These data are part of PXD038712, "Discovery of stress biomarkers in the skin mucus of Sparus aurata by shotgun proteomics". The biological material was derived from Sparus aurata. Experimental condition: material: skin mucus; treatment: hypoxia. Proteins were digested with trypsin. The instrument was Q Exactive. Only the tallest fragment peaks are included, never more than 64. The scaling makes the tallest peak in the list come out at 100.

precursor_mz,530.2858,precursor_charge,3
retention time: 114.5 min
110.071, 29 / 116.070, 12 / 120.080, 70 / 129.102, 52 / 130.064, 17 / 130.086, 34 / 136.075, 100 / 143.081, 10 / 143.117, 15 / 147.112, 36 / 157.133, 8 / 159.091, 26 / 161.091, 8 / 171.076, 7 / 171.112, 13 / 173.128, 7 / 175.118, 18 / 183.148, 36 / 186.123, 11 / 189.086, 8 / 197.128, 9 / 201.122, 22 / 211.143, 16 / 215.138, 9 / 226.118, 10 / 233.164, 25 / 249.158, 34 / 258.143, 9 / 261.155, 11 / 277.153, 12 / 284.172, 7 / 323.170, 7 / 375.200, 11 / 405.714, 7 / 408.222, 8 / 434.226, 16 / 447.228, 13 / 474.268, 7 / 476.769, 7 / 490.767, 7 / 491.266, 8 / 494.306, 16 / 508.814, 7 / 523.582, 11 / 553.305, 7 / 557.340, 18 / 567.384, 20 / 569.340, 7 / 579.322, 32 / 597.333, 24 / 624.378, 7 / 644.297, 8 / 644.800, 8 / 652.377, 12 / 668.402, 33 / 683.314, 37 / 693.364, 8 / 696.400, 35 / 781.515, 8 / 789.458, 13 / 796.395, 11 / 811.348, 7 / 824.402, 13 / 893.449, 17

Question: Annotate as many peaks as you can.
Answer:
y1	147.112
y2	261.155
y3	408.222
y6	683.314
y7	796.395
y8	893.449
y8²⁺	447.228
b5	597.333
b6	696.400
y1-H2O	129.102
y1-NH3	130.086
b5-H2O	579.322
a5	569.340
a6	668.402
LSG internal	258.143
imm. F	120.080

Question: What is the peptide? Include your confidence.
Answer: ERLPTVPLSGMFNK
Certainty: 90%
Also possible: none

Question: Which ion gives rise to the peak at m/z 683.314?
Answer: It is y6 at m/z 683.314: the last 6 residues (SGMFNK), charge 1+.

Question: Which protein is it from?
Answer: Ubiquitin family domain containing 1 (UBFD1, A0A671UFG1), residues 187 to 200.